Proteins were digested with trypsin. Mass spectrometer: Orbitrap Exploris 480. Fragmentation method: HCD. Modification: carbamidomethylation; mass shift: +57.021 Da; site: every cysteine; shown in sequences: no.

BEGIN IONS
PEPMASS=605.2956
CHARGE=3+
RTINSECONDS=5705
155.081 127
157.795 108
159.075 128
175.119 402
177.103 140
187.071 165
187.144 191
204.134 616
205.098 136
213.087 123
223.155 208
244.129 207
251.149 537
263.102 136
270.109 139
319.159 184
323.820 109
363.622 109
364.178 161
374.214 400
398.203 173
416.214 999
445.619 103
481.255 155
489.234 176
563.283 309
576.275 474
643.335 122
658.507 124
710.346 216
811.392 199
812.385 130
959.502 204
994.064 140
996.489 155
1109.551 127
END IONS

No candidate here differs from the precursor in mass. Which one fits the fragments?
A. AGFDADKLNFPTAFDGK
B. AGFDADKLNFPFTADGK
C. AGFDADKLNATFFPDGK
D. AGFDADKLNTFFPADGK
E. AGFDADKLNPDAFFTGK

C = AGFDADKLNATFFPDGK.

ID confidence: 99%
Assigned peaks:
  204.134 y2+
  270.109 int(PDG)
  319.159 y3+
  398.203 y4-H2O+
  416.214 y4+
  563.283 y5+
  710.346 y6+
  811.392 y7+
  996.489 y9+
  1109.551 y10+